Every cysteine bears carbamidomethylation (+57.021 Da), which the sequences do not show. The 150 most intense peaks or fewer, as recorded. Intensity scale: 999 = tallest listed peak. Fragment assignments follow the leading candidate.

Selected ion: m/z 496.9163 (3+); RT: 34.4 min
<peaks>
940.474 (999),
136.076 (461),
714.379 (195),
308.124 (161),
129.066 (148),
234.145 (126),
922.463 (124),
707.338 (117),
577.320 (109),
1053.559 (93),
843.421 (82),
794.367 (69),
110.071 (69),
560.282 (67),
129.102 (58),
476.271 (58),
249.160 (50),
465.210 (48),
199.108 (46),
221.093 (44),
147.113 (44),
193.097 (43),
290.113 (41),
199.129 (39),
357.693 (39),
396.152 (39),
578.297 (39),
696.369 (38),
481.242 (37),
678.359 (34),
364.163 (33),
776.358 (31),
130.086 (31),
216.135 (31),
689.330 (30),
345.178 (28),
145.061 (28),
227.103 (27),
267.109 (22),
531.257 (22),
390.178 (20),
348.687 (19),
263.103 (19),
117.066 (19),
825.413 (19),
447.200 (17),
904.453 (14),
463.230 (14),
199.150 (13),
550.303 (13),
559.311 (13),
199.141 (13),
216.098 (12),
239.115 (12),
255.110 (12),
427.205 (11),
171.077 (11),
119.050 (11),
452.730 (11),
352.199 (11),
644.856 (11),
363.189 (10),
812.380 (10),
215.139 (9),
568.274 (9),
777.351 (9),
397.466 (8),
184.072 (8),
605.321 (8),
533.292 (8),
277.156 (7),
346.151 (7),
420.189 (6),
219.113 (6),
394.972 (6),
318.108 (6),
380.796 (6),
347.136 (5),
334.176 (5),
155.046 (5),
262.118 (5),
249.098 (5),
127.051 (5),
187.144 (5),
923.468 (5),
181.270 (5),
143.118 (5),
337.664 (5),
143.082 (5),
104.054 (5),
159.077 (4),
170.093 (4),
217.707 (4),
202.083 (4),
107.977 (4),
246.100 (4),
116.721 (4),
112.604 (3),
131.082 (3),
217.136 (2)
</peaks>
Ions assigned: 147.11 [y1 +K], 234.15 [y2 +S], 363.19 [y3 +E], 476.27 [y4 +L], 577.32 [y5 +T], 714.38 [y6 +H], 357.69 [y6++], 843.42 [y7 +E], 940.47 [y8 +P], 1053.56 [y9 +L], 129.07 [b2 +GA], 216.10 [b3 +S], 129.10 [y1-H2O], 130.09 [y1-NH3], 216.14 [y2-H2O], 345.18 [y3-H2O], 559.31 [y5-H2O], 696.37 [y6-H2O], 348.69 [y6-H2O++], 825.41 [y7-H2O], 922.46 [y8-H2O], 255.11 [b4-H2O], 531.26 [b6-H2O], 117.07 [internal SG-CO], 127.05 [internal SG-H2O], 131.08 [internal AS-CO], 145.06 [internal SG], 159.08 [internal AS], 187.14 [internal TL-CO], 193.10 [internal GY-CO], 199.11 [internal PE-CO], 215.14 [internal TL], 221.09 [internal GY], 227.10 [internal PE], 239.12 [internal HT], 249.10 [internal EH-H2O], 249.16 [internal YL-CO], 267.11 [internal EH], 277.16 [internal YL], 290.11 [internal SGY-H2O], 308.12 [internal SGY], 334.18 [internal GYL], 346.15 [internal PEH-H2O], 352.20 [internal HTL], 364.16 [internal PEH], 465.21 [internal PEHT], 481.24 [internal EHTL], 578.30 [internal PEHTL], 707.34 [internal PEHTLE], 110.07 [imm H], 136.08 [imm Y], 217.14 [y2-H2O 13C], 923.47 [y8-H2O 13C]
Potential peptides: {"GASGYLPEHTLESK": "99%"}
Chemical formula: C65H101N17O23
Monoisotopic mass: 1487.7256 Da
Precursor error: +1.0 ppm
Intensity explained: 85%
Backbone bonds with an ion: 11 of 13
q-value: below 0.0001
From protein: glycerophosphodiester phosphodiesterase (glpQ, A0AAE6IW36)
Position in protein: 33-46
Order taken from the database: G1-A2, G4-Y5

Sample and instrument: Conditions of this sample: organism: Treponema phagedenis; material: cell pellet. The enzyme used for digestion was trypsin. MS instrument: Q Exactive.